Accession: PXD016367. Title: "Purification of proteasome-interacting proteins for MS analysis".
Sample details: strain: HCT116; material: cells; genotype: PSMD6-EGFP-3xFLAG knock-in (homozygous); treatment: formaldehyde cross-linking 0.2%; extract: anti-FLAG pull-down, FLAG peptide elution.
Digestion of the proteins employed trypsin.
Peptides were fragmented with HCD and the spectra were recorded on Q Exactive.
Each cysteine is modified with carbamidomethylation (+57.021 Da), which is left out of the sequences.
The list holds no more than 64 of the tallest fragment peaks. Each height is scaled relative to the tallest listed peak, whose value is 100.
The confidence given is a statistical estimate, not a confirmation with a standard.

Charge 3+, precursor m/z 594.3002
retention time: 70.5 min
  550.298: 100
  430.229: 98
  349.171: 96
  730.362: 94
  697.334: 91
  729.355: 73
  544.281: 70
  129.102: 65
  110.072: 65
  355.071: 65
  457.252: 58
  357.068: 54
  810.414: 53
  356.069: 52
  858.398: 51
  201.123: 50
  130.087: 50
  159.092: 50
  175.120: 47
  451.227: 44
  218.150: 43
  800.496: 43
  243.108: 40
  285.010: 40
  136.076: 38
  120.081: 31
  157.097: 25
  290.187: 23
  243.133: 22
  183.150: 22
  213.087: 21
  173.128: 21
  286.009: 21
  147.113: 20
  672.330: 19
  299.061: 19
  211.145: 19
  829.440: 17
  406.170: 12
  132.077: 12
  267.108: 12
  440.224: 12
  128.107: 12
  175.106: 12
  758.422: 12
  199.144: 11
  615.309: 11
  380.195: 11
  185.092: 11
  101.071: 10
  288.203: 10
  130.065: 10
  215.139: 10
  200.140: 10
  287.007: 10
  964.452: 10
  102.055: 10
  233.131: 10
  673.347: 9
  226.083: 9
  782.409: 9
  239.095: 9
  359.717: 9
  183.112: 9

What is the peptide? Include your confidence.
HEIAVM(ox)LLEGGANPDAK, probability 99%

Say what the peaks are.
imm. E 102.055
imm. H 110.072
y1-H2O 129.102
y1-NH3 130.087
y1 147.113
int(PD-CO) 185.092
y2-H2O 200.140
y2-NH3 201.123
int(PD) 213.087
int(EI-CO) 215.139
y2 218.150
int(EI) 243.133
b2 267.108
b6 2+ 349.171
b3 380.195
y4 430.229
b4 451.227
b5 550.298
y6 615.309
y7 672.330
b6 697.334
y8 729.355
b7 810.414
y9 858.398
Looks chimeric with: NQYDNDVTVWSPQGR [z=3] - y1 175.120, b2 243.108, b3 406.170, y4 457.252, y5 544.281, y6 730.362